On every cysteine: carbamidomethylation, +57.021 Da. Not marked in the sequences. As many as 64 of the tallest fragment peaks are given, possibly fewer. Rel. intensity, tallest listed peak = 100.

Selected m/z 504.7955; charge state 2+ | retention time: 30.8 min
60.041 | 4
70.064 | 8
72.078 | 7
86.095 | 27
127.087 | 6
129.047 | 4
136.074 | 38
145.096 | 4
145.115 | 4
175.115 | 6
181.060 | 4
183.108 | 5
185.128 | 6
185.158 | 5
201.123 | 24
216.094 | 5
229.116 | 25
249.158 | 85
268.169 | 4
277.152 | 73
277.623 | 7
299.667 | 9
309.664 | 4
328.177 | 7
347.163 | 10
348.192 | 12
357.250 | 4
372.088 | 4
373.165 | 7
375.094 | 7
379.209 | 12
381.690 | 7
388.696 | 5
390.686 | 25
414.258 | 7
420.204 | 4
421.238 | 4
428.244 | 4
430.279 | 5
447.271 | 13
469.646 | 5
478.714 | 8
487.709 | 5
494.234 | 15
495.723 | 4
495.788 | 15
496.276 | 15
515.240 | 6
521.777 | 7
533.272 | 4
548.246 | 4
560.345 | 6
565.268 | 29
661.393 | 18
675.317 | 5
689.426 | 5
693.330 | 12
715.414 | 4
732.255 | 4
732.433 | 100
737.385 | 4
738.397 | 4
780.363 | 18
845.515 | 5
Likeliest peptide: YIATITK[Carbamyl]R - highly likely
Modifications: carbamylation on K7; Mass error: +0.1 ppm; Neutral mass: 1007.576 Da; Residues whose order the peaks leave open: T6-K7
Fragment matches:
- immonium L/I, 86.10
- immonium Y, 136.07
- y1, 175.12
- internal IA, 185.13
- a2, 249.16
- b2, 277.15
- b3, 348.19
- y7-H2O²⁺, 414.26
- y3, 447.27
- parent-H2O²⁺, 495.79
- parent-NH3²⁺, 496.28
- y4, 560.35
- y5, 661.39
- y6-NH3, 715.41
- y6, 732.43
- y7, 845.52

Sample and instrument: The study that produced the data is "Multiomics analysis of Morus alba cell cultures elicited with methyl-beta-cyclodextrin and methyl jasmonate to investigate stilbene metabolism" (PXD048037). organism=Morus alba. Conditions of this sample: material: suspension culture cells; extract: total protein, phenol extraction, tryptic digest. Protease: trypsin. For these measurements the instrument was 6550 iFunnel Q-TOF LC/MS and fragmentation was done by CID.